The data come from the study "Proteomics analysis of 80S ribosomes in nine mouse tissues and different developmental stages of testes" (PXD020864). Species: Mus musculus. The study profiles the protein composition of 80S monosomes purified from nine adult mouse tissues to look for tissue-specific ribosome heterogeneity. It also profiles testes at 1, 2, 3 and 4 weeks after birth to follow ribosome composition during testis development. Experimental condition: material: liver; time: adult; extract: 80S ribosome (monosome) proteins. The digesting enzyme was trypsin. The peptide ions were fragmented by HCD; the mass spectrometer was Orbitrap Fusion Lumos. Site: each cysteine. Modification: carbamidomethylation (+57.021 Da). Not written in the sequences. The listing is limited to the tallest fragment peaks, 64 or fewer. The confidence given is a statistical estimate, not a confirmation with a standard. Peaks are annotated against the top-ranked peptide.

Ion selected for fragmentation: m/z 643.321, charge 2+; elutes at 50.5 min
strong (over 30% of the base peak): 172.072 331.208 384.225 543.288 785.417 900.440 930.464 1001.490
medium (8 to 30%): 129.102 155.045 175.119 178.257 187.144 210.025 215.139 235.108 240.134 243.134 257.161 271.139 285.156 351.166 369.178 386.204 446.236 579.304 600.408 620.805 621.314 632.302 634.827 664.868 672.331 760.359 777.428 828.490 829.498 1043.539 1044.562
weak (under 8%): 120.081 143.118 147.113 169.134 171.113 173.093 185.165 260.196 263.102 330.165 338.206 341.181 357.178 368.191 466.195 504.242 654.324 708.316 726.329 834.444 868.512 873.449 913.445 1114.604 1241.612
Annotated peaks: 175.119 -> y1, 331.208 -> y3, 446.236 -> y4, 543.288 -> y5, 672.331 -> y6, 785.417 -> y7, 900.440 -> y8, 1001.490 -> y9, 172.072 -> b2, 285.156 -> b3, 386.204 -> b4, 654.324 -> y6-H2O, 155.045 -> b2-NH3, 368.191 -> b4-H2O, 369.178 -> b4-NH3, 726.329 -> b7-NH3, 257.161 -> a3, 187.144 -> internal-LT-CO, 215.139 -> internal-LT, 243.134 -> internal-LE, 330.165 -> internal-LTD
Leading candidate: GNLTDLEPN[Deamidated]GVR
Chance of being right: 0.99
Modifications: deamidation on N9
Calculated monoisotopic mass: 1284.6310 Da
Explained intensity: 54%
Bonds covered: 9 of 11
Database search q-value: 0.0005
Protein: 4-hydroxyphenylpyruvate dioxygenase (Hpd, P49429)
Protein positions: 379-390
Protein's organism: Mus musculus
Precursor neutral mass: 1284.627 Da
Stretches of unproven order: G1-N2, G10-V11